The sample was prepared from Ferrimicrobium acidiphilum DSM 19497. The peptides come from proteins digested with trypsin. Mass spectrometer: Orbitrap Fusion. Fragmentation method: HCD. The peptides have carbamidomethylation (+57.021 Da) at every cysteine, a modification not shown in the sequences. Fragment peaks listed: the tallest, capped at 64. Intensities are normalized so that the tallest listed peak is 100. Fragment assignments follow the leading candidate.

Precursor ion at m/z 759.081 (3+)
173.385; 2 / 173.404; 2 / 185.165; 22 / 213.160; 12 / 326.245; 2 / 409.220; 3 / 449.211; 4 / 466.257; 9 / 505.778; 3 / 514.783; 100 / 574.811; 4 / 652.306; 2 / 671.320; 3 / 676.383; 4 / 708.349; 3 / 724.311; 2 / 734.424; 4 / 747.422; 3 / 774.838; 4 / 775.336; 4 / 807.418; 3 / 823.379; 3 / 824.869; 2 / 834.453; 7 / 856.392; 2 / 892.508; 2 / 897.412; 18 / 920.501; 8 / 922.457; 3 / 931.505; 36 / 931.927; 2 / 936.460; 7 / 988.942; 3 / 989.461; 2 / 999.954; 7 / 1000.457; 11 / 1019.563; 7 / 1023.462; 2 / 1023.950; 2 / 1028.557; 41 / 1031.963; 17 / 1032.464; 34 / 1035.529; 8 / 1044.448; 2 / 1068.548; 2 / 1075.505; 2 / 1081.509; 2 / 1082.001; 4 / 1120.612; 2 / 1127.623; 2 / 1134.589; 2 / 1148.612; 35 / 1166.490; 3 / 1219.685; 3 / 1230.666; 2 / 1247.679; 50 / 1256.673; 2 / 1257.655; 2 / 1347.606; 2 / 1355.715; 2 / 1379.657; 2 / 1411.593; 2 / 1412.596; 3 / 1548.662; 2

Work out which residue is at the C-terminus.
Residue: arginine (R).

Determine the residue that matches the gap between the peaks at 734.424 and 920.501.
Gap of 186.077 observed, consistent with residue mass 186.079 for tryptophan (W).

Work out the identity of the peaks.
a(2) (185.165), b(2) (213.160), b(3) (326.245), y(8)-NH3 2+ (409.220), y(9) 2+ (466.257), y(10)-H2O 2+ (505.778), y(10) 2+ (514.783), b(10) 2+ (574.811), y(6) (676.383), b(7) (734.424), y(7) (747.422), y(8) (834.453), a(8) (892.508), b(8) (920.501), y(9) (931.505), b(9) (1019.563), y(10) (1028.557), a(10) (1120.612), y(11) (1127.623), b(10) (1148.612), a(11) (1219.685), b(11) (1247.679), y(12) (1256.673)

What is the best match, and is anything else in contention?
1) IVLVDGHWVEVPPSASMLAVR: very high, 99%
Further peaks fit a co-eluting peptide: LVSNDVVHGFYM(+15.99)PEFDFSR (3+, m/z 759.02): y(5) (671.320), y(7) (897.412), y(8) (1044.448), b(10) (1068.548), y(11) (1411.593), y(12) (1548.662)